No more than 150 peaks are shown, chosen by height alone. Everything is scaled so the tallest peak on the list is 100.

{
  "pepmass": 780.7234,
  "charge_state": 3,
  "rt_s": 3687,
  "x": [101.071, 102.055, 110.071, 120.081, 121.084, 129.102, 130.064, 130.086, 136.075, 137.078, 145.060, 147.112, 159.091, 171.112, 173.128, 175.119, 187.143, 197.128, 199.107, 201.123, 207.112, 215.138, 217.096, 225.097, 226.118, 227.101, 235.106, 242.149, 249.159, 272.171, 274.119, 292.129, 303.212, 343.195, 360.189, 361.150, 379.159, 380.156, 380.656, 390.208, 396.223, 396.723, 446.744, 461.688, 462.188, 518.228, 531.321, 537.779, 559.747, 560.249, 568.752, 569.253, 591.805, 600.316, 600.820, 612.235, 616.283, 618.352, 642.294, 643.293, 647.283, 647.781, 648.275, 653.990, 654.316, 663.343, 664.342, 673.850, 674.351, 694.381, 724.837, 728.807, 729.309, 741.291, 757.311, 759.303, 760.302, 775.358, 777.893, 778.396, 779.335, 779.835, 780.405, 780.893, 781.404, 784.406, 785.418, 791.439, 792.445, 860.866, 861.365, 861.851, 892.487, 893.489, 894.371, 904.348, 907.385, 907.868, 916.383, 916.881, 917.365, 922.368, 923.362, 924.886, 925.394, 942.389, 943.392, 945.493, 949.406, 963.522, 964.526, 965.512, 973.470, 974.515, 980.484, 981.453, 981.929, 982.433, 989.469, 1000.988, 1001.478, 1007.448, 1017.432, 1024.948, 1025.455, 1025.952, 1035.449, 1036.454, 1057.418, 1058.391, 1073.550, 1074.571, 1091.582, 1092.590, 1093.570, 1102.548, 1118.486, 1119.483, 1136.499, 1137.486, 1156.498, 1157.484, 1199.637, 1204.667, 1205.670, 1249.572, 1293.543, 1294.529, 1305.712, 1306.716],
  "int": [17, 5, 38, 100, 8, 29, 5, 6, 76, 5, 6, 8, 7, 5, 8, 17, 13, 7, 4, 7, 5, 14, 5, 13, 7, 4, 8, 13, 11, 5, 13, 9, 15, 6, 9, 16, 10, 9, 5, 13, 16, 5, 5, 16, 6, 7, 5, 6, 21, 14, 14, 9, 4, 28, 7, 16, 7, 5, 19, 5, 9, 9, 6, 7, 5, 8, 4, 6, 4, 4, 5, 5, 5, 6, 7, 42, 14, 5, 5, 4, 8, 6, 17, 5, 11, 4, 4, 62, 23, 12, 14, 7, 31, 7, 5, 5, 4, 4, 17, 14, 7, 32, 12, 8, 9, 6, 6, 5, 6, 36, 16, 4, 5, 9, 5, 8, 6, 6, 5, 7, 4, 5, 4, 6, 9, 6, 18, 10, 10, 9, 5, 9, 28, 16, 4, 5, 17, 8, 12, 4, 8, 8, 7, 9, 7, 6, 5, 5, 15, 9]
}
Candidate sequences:
* HSN[Deamidated]GSQFYITLQATPYLDRK (probable)
* HSNGSQ[Deamidated]FYITLQATPYLDRK (unlikely)
Molecular formula: C105H158N28O33 | Precursor mass error: -2.7 ppm | Explained intensity: 60% | Cleavages seen: 14 of 19 | Protein: Probable inactive peptidyl-prolyl cis-trans isomerase-like 6 (PPIL6, Q8IXY8) | Taxon: Homo sapiens | Precursor neutral mass: 2339.148 Da | Order not shown by the fragments: H1-S2, N3-Q6, L17-D18
Fragment annotation (top candidate): imm. F at 120.081 | imm. Y at 136.075 | y6 at 791.439 | b7 at 759.303 | imm. H at 110.071 | y8 at 963.522 | b8 at 922.368 | y7 at 892.487 | y1-H2O at 129.102 | y9 at 1091.582 | y6 iso1 at 792.445 | b10-H2O++ at 559.747 | b9 at 1035.449 | imm. Q at 101.071 | b10-H2O at 1118.486 | y8 iso1 at 964.526 | b8++ at 461.688 | b6 at 612.235 | y6++ at 396.223 | y9 iso1 at 1092.590 | y11 at 1305.712 | y2 at 303.212 | b10-H2O++ iso1 at 560.249 | IT internal at 215.138 | b10++ at 568.752 | b7 iso1 at 760.302 | LQ internal at 242.149 | b2 at 225.097 | IT-CO internal at 187.143 | b10 at 1136.499 | b9 iso1 at 1036.454 | b7++ at 380.156 | b10++ iso1 at 569.253 | y10 at 1204.667 | y11 iso1 at 1306.716 | b10-H2O iso1 at 1119.483 | imm. F iso1 at 121.084 | y1 at 147.112 | b9++ at 518.228 | y7 iso1 at 893.489 | IT-H2O internal at 197.128 | y10 iso1 at 1205.670 | b11-H2O++ at 616.283 | b8++ iso1 at 462.188 | b7-H2O at 741.291 | GS internal at 145.060 | y9-NH3++ at 537.779 | y1-NH3 at 130.086 | b11 at 1249.572 | TLQ internal at 343.195 | a8 at 894.371 | imm. Y iso1 at 137.078 | b8-H2O at 904.348 | y7++ at 446.744 | b14++ at 775.358 | y6++ iso1 at 396.723 | y4 at 531.321 | b7++ iso1 at 380.656 | b13++ at 724.837 | TP-CO internal at 171.112 | y5 at 694.381 | b9-H2O at 1017.432 | TP internal at 199.107

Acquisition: Sample origin: Homo sapiens. Sample conditions: material: ejaculated spermatozoa. Enzyme used for proteolysis: trypsin. The spectra were recorded with HCD fragmentation.